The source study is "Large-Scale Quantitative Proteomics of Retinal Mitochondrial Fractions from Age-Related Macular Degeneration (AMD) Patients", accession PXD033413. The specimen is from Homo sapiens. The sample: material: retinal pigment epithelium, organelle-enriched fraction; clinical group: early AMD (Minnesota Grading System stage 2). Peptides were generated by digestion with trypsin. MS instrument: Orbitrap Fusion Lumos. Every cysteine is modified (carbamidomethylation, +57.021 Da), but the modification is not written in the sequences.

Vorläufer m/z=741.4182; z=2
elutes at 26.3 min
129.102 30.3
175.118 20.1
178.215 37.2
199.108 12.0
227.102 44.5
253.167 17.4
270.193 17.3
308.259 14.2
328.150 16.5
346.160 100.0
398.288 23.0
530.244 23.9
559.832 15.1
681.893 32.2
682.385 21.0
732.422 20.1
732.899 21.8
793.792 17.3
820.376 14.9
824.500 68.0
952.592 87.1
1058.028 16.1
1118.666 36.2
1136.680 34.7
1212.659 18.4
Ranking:
* IRKPTLDKPSPET	99%
Modifications: none | Molecular formula: C65H112N18O21 | Theoretical neutral mass: 1480.8249 Da | Intensity explained: 77% | Bonds covered: 6 of 12 | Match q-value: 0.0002 | From protein: Very-long-chain 3-oxoacyl-CoA reductase (HSD17B12, Q53GQ0) | Protein's organism: Homo sapiens | Neutral mass: 1480.822 Da | Termini: one end was not made by the enzyme | Residues the ladder does not order: I1-R2, P4-D7, P9-S10, P11-E12
Annotation:
129.102 30.3 = n/a
175.118 20.1 = n/a
178.215 37.2 = n/a
199.108 12.0 = PT internal
227.102 44.5 = PE internal
253.167 17.4 = b2-NH3
270.193 17.3 = b2
308.259 14.2 = n/a
328.150 16.5 = y3-H2O
346.160 100.0 = y3
398.288 23.0 = b3
530.244 23.9 = y5
559.832 15.1 = b10-H2O^2
681.893 32.2 = b12^2
682.385 21.0 = n/a
732.422 20.1 = precursor-H2O^2
732.899 21.8 = precursor-NH3^2
793.792 17.3 = n/a
820.376 14.9 = n/a
824.500 68.0 = b7
952.592 87.1 = b8
1058.028 16.1 = n/a
1118.666 36.2 = b10-H2O
1136.680 34.7 = b10
1212.659 18.4 = y11